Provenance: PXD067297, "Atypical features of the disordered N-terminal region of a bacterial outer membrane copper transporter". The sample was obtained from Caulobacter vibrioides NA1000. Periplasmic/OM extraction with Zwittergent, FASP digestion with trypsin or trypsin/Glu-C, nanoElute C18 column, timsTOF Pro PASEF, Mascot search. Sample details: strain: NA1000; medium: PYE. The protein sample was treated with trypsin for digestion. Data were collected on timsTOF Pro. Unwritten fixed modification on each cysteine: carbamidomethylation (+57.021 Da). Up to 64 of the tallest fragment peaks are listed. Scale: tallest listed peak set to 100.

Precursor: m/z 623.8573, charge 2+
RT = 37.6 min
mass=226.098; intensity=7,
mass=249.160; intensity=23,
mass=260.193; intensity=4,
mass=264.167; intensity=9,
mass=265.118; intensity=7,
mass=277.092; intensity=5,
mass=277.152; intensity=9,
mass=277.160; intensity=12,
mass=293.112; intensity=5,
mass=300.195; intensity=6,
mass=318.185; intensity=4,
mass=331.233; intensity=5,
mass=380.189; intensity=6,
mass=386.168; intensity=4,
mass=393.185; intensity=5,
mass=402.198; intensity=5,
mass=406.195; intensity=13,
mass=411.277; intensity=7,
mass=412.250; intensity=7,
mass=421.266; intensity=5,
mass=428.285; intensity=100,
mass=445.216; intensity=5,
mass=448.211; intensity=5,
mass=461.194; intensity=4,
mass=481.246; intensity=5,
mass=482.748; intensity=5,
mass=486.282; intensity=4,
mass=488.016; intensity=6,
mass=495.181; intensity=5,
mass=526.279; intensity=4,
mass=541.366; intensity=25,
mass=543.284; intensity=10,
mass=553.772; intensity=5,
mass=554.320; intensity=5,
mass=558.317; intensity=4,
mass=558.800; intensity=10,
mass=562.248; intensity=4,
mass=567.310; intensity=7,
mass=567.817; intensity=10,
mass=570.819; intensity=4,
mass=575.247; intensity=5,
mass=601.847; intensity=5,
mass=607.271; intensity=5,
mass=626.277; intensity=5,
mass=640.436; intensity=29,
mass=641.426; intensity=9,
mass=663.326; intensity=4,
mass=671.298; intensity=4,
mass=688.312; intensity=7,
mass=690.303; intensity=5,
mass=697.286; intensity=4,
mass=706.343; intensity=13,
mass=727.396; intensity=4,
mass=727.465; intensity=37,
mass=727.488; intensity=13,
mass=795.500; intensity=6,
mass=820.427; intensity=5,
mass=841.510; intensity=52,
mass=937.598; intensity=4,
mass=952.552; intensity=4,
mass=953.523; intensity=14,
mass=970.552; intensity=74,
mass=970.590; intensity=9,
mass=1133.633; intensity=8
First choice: IYENSVLPALK (prob. 99%)
Formula: C58H95N13O17
Calculated mass: 1245.6969 Da
Source protein: Conserved hypothetical cytosolic protein (CCNA_01139, A0A0H3C6K4)
Protein positions: 246-256
Protein's organism: Caulobacter vibrioides
Measured neutral mass: 1245.700 Da
Order not fixed by the main ion series: L10-K11
Assignments: 260.19 -> y2 | 331.23 -> y3 | 428.29 -> y4 | 541.37 -> y5 | 640.44 -> y6 | 727.47 -> y7 | 841.51 -> y8 | 421.27 -> y8^2 | 970.55 -> y9 | 1133.63 -> y10 | 567.31 -> y10^2 | 277.15 -> b2 | 406.20 -> b3 | 607.27 -> b5 | 706.34 -> b6 | 412.25 -> y8-H2O^2 | 952.55 -> y9-H2O | 953.52 -> y9-NH3 | 558.32 -> y10-H2O^2 | 558.80 -> y10-NH3^2 | 249.16 -> a2 | 265.12 -> internal YE-CO | 293.11 -> internal YE | 567.82 -> y10^2 isotope